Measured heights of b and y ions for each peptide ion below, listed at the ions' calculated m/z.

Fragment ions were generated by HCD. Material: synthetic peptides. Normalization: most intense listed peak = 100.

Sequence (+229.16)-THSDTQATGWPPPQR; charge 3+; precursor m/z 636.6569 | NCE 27
m/z 175.119, intensità 2 y1
m/z 249.145, intensità 4 y4++
m/z 297.672, intensità 42 y5++
m/z 335.672, intensità 2 b4++
m/z 386.195, intensità 4 b5++
m/z 390.711, intensità 4 y6++
m/z 400.230, intensità 3 y3
m/z 450.225, intensità 25 b6++
m/z 468.277, intensità 2 b2
m/z 485.743, intensità 28 b7++
m/z 497.283, intensità 16 y4
m/z 536.267, intensità 13 b8++
m/z 564.778, intensità 35 b9++
m/z 594.336, intensità 100 y5
m/z 657.817, intensità 13 b10++
m/z 670.336, intensità 3 b4
m/z 706.344, intensità 6 b11++
m/z 771.383, intensità 3 b5
m/z 780.415, intensità 7 y6
m/z 837.437, intensità 14 y7
m/z 899.442, intensità 4 b6
m/z 938.484, intensità 8 y8
m/z 970.479, intensità 4 b7
m/z 1009.521, intensità 4 y9
m/z 1071.527, intensità 1 b8
m/z 1128.548, intensità 7 b9
m/z 1314.628, intensità 5 b10

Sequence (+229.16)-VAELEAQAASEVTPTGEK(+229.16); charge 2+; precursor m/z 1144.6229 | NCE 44
m/z 329.239, intensità 57 b1
m/z 376.276, intensità 29 y1
m/z 400.276, intensità 45 b2
m/z 505.318, intensità 7 y2
m/z 529.318, intensità 100 b3
m/z 562.340, intensità 17 y3
m/z 642.402, intensità 37 b4
m/z 663.387, intensità 7 y4
m/z 760.440, intensità 31 y5
m/z 771.445, intensità 59 b5
m/z 842.482, intensità 24 b6
m/z 861.488, intensità 7 y6
m/z 960.556, intensità 2 y7
m/z 970.541, intensità 20 b7
m/z 1041.578, intensità 8 b8
m/z 1112.615, intensità 5 b9
m/z 1176.631, intensità 1 y9
m/z 1199.647, intensità 1 b10
m/z 1328.690, intensità 1 b11

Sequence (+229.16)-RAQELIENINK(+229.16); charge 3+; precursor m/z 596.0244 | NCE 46
m/z 193.639, intensità 7 b1++
m/z 229.158, intensità 4 b2++
m/z 293.187, intensità 14 b3++
m/z 357.708, intensità 100 b4++
m/z 376.276, intensità 35 y1
m/z 386.271, intensità 10 b1
m/z 414.250, intensità 35 b5++
m/z 457.308, intensità 20 b2
m/z 470.793, intensità 12 b6++
m/z 490.319, intensità 54 y2
m/z 535.314, intensità 14 b7++
m/z 585.367, intensità 9 b3
m/z 592.335, intensità 5 b8++
m/z 603.403, intensità 13 y3
m/z 714.410, intensità 49 b4
m/z 717.446, intensità 8 y4
m/z 827.494, intensità 20 b5
m/z 846.488, intensità 5 y5
m/z 940.578, intensità 5 b6
m/z 1069.620, intensità 6 b7
m/z 1183.663, intensità 6 b8

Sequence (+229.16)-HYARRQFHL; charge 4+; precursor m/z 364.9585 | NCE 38
m/z 132.102, intensità 39 y1
m/z 184.118, intensità 37 b1++
m/z 265.650, intensità 6 b2++
m/z 269.161, intensità 9 y2
m/z 301.168, intensità 4 b3++
m/z 305.182, intensità 31 b5+++
m/z 347.868, intensità 17 b6+++
m/z 364.202, intensità 4 y8+++
m/z 367.229, intensità 100 b1
m/z 379.219, intensità 9 b4++
m/z 396.891, intensità 8 b7+++
m/z 442.577, intensità 5 b8+++
m/z 457.270, intensità 20 b5++
m/z 521.299, intensità 7 b6++
m/z 530.292, intensità 22 b2
m/z 545.799, intensità 9 y8++
m/z 594.833, intensità 23 b7++
m/z 601.330, intensità 14 b3
m/z 757.431, intensità 6 b4

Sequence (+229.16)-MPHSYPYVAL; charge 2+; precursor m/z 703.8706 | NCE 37
m/z 132.102, intensità 7 y1
m/z 203.139, intensità 12 y2
m/z 302.207, intensità 3 y3
m/z 361.211, intensità 49 b1
m/z 423.212, intensità 100 b5++
m/z 458.263, intensità 7 b2
m/z 465.271, intensità 4 y4
m/z 471.739, intensità 49 b6++
m/z 553.271, intensità 31 b7++
m/z 562.324, intensità 6 y5
m/z 595.322, intensità 33 b3
m/z 602.805, intensità 5 b8++
m/z 682.354, intensità 52 b4
m/z 845.418, intensità 56 b5
m/z 1105.534, intensità 5 b7

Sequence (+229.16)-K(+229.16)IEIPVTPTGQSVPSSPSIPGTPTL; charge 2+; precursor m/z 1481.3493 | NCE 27
m/z 330.202, intensità 12 y3
m/z 431.250, intensità 2 y4
m/z 585.324, intensità 100 y6
m/z 587.428, intensità 2 b1
m/z 698.408, intensità 4 y7
m/z 700.512, intensità 2 b2
m/z 829.555, intensità 4 b3
m/z 855.514, intensità 2 b12++
m/z 882.493, intensità 15 y9
m/z 905.048, intensità 15 b13++
m/z 942.639, intensità 17 b4
m/z 969.525, intensità 3 y10
m/z 997.090, intensità 1 b15++
m/z 1040.606, intensità 7 b16++
m/z 1132.649, intensità 5 b18++
m/z 1153.610, intensità 28 y12
m/z 1189.191, intensità 25 b19++
m/z 1239.808, intensità 9 b7
m/z 1252.678, intensità 1 y13
m/z 1266.228, intensità 1 b21++
m/z 1316.752, intensità 14 b22++
m/z 1437.908, intensità 1 b9
m/z 1622.988, intensità 1 b11
m/z 1710.020, intensità 1 b12
m/z 1809.089, intensità 9 b13

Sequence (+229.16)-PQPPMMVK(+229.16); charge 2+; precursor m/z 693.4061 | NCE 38
m/z 327.223, intensità 5 b1
m/z 376.276, intensità 51 y1
m/z 417.743, intensità 4 y5++
m/z 455.282, intensità 100 b2
m/z 466.269, intensità 17 y6++
m/z 475.344, intensità 22 y2
m/z 552.334, intensità 5 b3
m/z 606.385, intensità 18 y3
m/z 737.425, intensità 7 y4
m/z 780.428, intensità 7 b5
m/z 834.478, intensità 28 y5
m/z 911.468, intensità 7 b6
m/z 931.531, intensità 81 y6
m/z 1010.536, intensità 5 b7

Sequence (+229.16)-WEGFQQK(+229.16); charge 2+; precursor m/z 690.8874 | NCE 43
m/z 376.276, intensità 100 y1
m/z 416.250, intensità 92 b1
m/z 504.334, intensità 60 y2
m/z 545.292, intensità 81 b2
m/z 602.314, intensità 59 b3
m/z 632.393, intensità 30 y3
m/z 749.382, intensità 39 b4
m/z 779.461, intensità 11 y4
m/z 836.483, intensità 37 y5
m/z 877.441, intensità 30 b5
m/z 965.525, intensità 23 y6
m/z 1005.499, intensità 10 b6

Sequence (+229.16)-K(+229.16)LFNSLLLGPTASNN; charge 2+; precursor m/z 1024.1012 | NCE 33
m/z 133.061, intensità 2 y1
m/z 247.104, intensità 8 y2
m/z 334.136, intensità 9 y3
m/z 405.173, intensità 7 y4
m/z 506.221, intensità 1 y5
m/z 587.428, intensità 13 b1
m/z 603.273, intensità 26 y6
m/z 637.915, intensità 100 b7++
m/z 660.295, intensità 34 y7
m/z 694.458, intensità 67 b8++
m/z 700.512, intensità 7 b2
m/z 722.968, intensità 61 b9++
m/z 771.495, intensità 1 b10++
m/z 773.379, intensità 9 y8
m/z 822.018, intensità 18 b11++
m/z 847.581, intensità 6 b3
m/z 857.537, intensità 5 b12++
m/z 886.463, intensità 2 y9
m/z 901.053, intensità 7 b13++
m/z 958.074, intensità 4 b14++
m/z 961.624, intensità 8 b4
m/z 1048.656, intensità 12 b5
m/z 1161.740, intensità 31 b6
m/z 1274.824, intensità 48 b7
m/z 1387.908, intensità 41 b8
m/z 1444.929, intensità 19 b9
m/z 1643.030, intensità 1 b11

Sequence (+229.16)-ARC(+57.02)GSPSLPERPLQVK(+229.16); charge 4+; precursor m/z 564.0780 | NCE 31
m/z 229.158, intensità 9 b2++
m/z 376.276, intensità 36 y1
m/z 381.200, intensità 27 b5++
m/z 399.250, intensità 9 y8+++
m/z 407.273, intensità 9 y5++
m/z 473.242, intensità 18 b7++
m/z 475.344, intensità 27 y2
m/z 480.924, intensità 64 b11+++
m/z 485.324, intensità 18 y6++
m/z 498.306, intensità 9 y11+++
m/z 529.784, intensità 45 b8++
m/z 598.372, intensità 100 y8++
m/z 603.403, intensità 18 y3
m/z 642.832, intensità 18 b10++
m/z 654.914, intensità 18 y9++
m/z 698.430, intensità 18 y10++
m/z 746.956, intensità 64 y11++
m/z 813.540, intensità 27 y5
m/z 818.983, intensità 9 y13++